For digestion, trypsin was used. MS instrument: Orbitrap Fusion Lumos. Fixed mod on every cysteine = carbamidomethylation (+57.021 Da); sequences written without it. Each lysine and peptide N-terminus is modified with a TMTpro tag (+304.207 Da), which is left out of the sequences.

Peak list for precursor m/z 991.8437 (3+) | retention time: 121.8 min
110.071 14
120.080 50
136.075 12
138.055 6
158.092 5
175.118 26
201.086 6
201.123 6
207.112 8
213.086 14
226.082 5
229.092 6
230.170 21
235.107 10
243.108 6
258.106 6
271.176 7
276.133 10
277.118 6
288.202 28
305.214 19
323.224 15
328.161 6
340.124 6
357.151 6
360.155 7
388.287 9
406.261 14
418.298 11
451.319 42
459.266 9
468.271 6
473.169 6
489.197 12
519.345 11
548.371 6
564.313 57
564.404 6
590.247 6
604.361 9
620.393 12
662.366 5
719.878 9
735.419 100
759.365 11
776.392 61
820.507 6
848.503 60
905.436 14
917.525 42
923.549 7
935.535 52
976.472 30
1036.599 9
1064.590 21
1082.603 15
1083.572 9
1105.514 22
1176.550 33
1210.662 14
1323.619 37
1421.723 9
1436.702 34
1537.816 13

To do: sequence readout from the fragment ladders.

Precursor record: m/z 991.8437 | charge 3+ | neutral mass 2972.509 Da.

y ladder (C-terminus first), start = water + proton (19.018):
y1 175.118: +156.100 = R
y2 288.202: +113.084 = L/I
y4 564.313: +276.111 = a gap, perhaps E + F
y6 776.392: +212.079 = a gap, perhaps D + P
y7 905.436: +129.044 = E
y8 976.472: +71.036 = A
y9 1105.514: +129.042 = E
y10 1176.550: +71.036 = A
y11 1323.619: +147.069 = F
y12 1436.702: +113.083 = L/I
From the last y ion up to MH+: 1536.81 = a stretch that the mass alone does not identify

b series (read from the N-terminus; start 1.007, a proton):
b1 406.261: +405.254 = T with the terminal +304.21
b2 519.345: +113.084 = L/I
b3 620.393: +101.048 = T
b4 735.419: +115.026 = D
b5 848.503: +113.084 = L/I
b6 935.535: +87.032 = S
b7 1082.603: +147.068 = F
b8 1210.662: +128.059 = Q
b? 1537.816: +327.154 = a stretch that the mass alone does not identify

These singly charged ions give only part of the sequence: TLTDLSFQ(327.154 Da)LFAEAE(212.079 Da)(276.111 Da)LR. Each L may be isoleucine.

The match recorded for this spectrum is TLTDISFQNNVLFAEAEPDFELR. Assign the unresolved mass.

- NNV: calculated 327.154, observed 327.154
- PD: calculated 212.080, observed 212.079
- FE: calculated 276.111, observed 276.111
Total: 2972.509 Da calculated, 2972.509 Da from the precursor.

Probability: 99%
Annotated peaks: 175.12 (y1) | 288.20 (y2) | 564.31 (y4) | 776.39 (y6) | 905.44 (y7) | 976.47 (y8) | 1105.51 (y9) | 1176.55 (y10) | 1323.62 (y11) | 1436.70 (y12) | 406.26 (b1) | 519.35 (b2) | 620.39 (b3) | 735.42 (b4) | 848.50 (b5) | 935.54 (b6) | 1082.60 (b7) | 1210.66 (b8) | 1537.82 (b11) | 158.09 (y1-NH3) | 271.18 (y2-NH3) | 759.37 (y6-NH3) | 917.53 (b6-H2O) | 1064.59 (b7-H2O) | 1421.72 (b10-NH3) | 820.51 (a5) | 201.09 (AE internal) | 201.12 (IS internal) | 207.11 (SF-CO internal) | 213.09 (PD internal) | 229.09 (NN internal) | 235.11 (SF internal) | 243.11 (QN internal) | 276.13 (FQ internal) | 277.12 (FE internal) | 328.16 (NNV internal) | 357.15 (QNN internal) | 360.16 (PDF internal) | 489.20 (EPDF internal) | 120.08 (imm(F)) | 305.21 (tag ion)